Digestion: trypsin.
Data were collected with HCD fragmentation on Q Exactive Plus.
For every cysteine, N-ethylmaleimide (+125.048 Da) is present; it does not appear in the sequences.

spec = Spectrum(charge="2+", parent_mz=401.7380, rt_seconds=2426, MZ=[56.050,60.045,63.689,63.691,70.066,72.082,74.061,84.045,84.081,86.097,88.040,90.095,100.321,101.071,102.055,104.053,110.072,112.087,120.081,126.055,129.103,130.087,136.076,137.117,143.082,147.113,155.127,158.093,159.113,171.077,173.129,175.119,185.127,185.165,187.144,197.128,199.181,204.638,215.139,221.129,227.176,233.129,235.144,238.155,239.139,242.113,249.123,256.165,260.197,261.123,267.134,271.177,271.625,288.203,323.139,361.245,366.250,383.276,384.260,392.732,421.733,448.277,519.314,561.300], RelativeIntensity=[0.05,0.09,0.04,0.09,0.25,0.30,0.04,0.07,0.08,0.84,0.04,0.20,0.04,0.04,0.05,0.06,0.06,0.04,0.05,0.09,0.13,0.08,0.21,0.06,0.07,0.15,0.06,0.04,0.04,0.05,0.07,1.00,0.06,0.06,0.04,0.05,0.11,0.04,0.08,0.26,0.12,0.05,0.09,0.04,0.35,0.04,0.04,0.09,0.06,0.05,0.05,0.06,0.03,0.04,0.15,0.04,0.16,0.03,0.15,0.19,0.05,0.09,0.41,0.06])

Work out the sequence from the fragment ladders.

Given a precursor m/z of 401.7380 and a charge of 2+, the neutral mass equals 801.461 Da.

y ions read from the C-terminal end; the starting point is water plus a proton (19.018):
y1 147.113: +128.095 = K
y2 260.197: +113.084 = L/I
y3 361.245: +101.048 = T
y4 448.277: +87.032 = S
y5 519.314: +71.037 = A
MH+ - last y ion: 283.15 = unidentified residues

These steps get as far as (283.15 Da)ASTLK, leaving the gaps open. L = Leu or Ile.

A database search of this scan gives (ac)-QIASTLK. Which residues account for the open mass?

The gap of 283.15 is (ac)-QI, calculated 283.153.
Whole peptide: calculated 801.460 Da, measured 801.461.

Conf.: 85%
Fragment annotation: imm(S) 60.045, imm(T) 74.061, imm(Q-NH3) 84.045, imm(K-NH3) 84.081, imm(L/I) 86.097, imm(Q) 101.071, y1-H2O+ 129.103, y1-NH3+ 130.087, a1+ 143.082, y1+ 147.113, b1+ 171.077, a2+ 256.165, y2+ 260.197, b2-NH3+ 267.134, y3+ 361.245, prec-H2O++ 392.732, y4+ 448.277, y5+ 519.314